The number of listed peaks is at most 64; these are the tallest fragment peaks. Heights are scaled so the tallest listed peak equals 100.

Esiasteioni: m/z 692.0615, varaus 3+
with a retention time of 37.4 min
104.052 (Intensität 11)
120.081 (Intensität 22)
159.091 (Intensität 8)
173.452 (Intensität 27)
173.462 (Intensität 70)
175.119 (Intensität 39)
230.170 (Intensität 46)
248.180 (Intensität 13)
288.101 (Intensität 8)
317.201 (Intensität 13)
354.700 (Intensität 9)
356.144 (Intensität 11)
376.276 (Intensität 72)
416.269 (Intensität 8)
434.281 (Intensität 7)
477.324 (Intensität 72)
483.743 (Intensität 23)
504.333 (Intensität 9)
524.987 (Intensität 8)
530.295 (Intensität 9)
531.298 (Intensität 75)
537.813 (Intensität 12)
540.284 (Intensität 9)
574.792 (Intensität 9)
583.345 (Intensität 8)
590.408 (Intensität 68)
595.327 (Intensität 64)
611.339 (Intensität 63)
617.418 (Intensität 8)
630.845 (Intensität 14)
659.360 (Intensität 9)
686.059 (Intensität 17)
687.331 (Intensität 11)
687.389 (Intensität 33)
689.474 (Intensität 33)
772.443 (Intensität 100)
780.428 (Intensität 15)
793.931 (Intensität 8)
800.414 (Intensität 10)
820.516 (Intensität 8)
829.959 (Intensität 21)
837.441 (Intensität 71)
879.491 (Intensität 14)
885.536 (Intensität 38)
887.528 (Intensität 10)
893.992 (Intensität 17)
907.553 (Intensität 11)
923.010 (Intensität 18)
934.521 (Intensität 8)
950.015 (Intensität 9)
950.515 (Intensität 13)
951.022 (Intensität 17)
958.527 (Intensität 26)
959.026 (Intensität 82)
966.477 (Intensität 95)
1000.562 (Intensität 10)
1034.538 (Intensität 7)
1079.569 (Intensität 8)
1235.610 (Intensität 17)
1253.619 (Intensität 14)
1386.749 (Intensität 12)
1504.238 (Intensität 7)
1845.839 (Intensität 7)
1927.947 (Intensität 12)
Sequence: [+229.1629]-SVN[+0.9840]GK[+229.1629]EDAIWNLLR (very high)
Calculated monoisotopic mass: 2073.1624 Da | Precursor error: +0.1 ppm | Share of listed intensity explained: 39% | Bond coverage: 11 of 13 | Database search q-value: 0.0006 | Protein's organism: Homo sapiens | Stretches of unproven order: G4-E6
Labelled peaks:
y1 175.119
y7 885.536
y8 1000.562
y11++ 772.443
y12++ 829.959
y13++ 879.491
b1 317.201
b2 416.269
b3 531.298
b6++ 537.813
b7++ 595.327
b8++ 630.845
b9++ 687.389
b10++ 780.428
b11++ 837.441
b12++ 893.992
precursor-H2O+++ 686.059
internal N[+0.9840]GK[+229.1629]E 659.360
imm W 159.091
intact tag 230.170

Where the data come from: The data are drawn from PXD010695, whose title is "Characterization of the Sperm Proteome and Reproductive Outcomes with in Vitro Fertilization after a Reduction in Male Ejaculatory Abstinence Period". Taxonomy: Homo sapiens. Digestion: trypsin. The measurements used Orbitrap Fusion as the mass spectrometer and HCD for fragmentation.